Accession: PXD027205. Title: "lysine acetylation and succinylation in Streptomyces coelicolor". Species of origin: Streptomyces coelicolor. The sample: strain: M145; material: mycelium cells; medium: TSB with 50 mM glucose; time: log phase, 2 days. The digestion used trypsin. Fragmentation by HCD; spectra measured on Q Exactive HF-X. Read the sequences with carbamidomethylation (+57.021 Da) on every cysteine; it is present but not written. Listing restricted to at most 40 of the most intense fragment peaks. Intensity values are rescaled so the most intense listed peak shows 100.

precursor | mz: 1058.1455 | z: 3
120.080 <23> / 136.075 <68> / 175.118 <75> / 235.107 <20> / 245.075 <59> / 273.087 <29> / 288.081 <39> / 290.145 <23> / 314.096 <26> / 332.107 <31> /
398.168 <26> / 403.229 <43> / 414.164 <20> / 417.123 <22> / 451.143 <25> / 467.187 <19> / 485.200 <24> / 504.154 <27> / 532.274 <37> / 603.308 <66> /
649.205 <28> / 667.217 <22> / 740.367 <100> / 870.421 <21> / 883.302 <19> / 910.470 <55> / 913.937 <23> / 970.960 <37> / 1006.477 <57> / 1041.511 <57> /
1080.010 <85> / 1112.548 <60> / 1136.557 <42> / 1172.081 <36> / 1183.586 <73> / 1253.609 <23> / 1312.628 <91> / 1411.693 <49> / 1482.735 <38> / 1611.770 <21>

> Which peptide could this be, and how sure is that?
1) GDDESYYAIFANSGAEAVEAAMK(+42.01)HAELDR [0.99]

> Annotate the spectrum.
* 740.367 = y6
* 1312.628 = y11
* 1080.010 = y20²⁺
* 175.118 = y1
* 1183.586 = y10
* 136.075 = immonium Y
* 603.308 = y5
* 1112.548 = y9
* 245.075 = internal DE
* 1041.511 = y8
* 1006.477 = y19²⁺
* 910.470 = y7
* 1411.693 = y12
* 403.229 = y3
* 1136.557 = y21²⁺
* 288.081 = b3
* 1482.735 = y13
* 970.960 = y18²⁺
* 532.274 = y4
* 1172.081 = y22²⁺
* 332.107 = internal DES
* 649.205 = b6-H2O
* 504.154 = b5
* 314.096 = internal DES-H2O
* 398.168 = internal YYA
* 485.200 = internal SYYA
* 913.937 = y17²⁺
* 1253.609 = y23²⁺
* 290.145 = y2
* 120.080 = immonium F
* 417.123 = b4
* 667.217 = b6
* 1611.770 = y14
* 870.421 = y16²⁺
* 414.164 = internal SYY
* 235.107 = internal YA
* 883.302 = b8-H2O

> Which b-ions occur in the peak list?
b3, b4, b5 and b6.

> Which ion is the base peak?
The annotation at m/z 740.367 is y6, which stands for the last 6 residues (HAELDR), charge 1+.

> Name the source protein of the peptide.
Diaminobutyrate-pyruvate aminotransferase (SCO6279, Q93S10), residues 108 to 136.

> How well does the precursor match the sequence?
Compared with the calculated m/z (1058.1437), the error amounts to +1.7 ppm.